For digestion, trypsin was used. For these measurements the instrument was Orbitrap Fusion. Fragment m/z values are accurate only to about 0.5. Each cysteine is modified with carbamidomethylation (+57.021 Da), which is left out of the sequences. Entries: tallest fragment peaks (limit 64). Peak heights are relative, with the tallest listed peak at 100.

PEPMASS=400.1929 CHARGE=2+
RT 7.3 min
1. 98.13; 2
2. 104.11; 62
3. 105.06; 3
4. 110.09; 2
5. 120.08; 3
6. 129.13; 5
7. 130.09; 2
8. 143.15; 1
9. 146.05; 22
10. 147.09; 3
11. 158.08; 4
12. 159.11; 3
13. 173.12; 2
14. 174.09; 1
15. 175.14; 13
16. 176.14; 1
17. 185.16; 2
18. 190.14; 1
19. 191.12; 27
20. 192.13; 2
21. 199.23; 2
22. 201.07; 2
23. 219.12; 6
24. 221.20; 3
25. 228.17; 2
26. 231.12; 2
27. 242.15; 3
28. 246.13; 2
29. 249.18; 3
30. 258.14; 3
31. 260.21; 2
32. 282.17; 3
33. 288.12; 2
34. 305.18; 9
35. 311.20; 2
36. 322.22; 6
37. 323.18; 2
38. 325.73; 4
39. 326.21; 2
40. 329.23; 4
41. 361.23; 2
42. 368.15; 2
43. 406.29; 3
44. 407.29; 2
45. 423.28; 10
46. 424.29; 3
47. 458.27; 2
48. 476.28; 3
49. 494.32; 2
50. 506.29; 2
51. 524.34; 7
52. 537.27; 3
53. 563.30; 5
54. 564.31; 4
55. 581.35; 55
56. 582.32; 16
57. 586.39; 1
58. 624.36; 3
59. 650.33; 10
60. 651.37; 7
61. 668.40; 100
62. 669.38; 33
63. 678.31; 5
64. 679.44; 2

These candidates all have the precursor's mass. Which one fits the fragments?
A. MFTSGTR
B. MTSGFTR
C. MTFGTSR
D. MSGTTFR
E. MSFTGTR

D
Matching b and y ions: 3 for A, 4 for B, 2 for C, 7 for D and 5 for E.

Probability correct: 0.99
Ion assignments: 120.08 = immonium F; 175.14 = y1; 191.12 = a2; 219.12 = b2; 258.14 = b3-H2O; 305.18 = y2-NH3; 322.22 = y2; 406.29 = y3-NH3; 423.28 = y3; 424.29 = y3 M+1; 506.29 = y4-H2O; 524.34 = y4; 563.30 = y5-H2O; 581.35 = y5; 582.32 = y5 M+1; 650.33 = y6-H2O; 668.40 = y6; 669.38 = y6 M+1